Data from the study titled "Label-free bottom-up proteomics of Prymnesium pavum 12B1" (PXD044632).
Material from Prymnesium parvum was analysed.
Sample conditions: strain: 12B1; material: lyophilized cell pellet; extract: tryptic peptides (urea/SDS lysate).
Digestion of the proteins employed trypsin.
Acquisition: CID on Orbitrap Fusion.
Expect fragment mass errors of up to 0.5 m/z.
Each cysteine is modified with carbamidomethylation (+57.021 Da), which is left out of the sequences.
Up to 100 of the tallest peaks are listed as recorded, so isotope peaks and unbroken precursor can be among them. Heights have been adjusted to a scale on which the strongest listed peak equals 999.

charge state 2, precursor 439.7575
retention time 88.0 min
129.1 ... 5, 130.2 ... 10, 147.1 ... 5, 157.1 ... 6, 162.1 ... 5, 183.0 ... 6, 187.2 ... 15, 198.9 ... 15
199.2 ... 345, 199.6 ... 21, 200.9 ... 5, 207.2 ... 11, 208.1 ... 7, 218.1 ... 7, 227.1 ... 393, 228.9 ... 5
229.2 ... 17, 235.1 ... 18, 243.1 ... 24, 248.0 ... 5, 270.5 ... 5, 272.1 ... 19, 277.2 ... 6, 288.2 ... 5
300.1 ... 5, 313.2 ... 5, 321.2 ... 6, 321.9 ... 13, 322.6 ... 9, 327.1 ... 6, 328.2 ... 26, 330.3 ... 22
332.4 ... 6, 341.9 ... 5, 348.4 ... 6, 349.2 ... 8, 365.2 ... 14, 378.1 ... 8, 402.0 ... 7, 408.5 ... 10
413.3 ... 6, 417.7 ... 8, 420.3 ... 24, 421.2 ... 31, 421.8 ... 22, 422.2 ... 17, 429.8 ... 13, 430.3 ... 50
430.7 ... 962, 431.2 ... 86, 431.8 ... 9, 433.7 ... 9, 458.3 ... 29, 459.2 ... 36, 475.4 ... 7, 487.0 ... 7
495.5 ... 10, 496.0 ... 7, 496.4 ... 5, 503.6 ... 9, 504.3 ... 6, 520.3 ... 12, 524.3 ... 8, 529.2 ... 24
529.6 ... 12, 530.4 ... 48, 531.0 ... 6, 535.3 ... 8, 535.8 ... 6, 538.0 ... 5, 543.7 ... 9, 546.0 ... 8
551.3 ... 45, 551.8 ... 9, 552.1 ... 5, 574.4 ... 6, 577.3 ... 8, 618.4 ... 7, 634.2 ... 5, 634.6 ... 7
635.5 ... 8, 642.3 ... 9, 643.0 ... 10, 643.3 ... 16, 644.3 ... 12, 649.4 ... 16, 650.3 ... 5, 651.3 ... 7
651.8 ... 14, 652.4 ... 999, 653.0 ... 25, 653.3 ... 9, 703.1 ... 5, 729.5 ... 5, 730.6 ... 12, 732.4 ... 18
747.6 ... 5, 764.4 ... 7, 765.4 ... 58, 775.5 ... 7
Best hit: LLTWFAK
Match confidence: 0.99
PTMs: none; Formula: C45H67N9O9; Calculated mass: 877.5062 Da; Matched intensity: 71%; Bonds covered: 3 of 6; Protein's organism: Prymnesium parvum; Residues the ladder does not order: W4-K7
Peak labels: a2+ 199.2; b2+ 227.1; b3+ 328.2; p-H2O++ 430.7; y4+ 551.3; y5+ 652.4; y6+ 765.4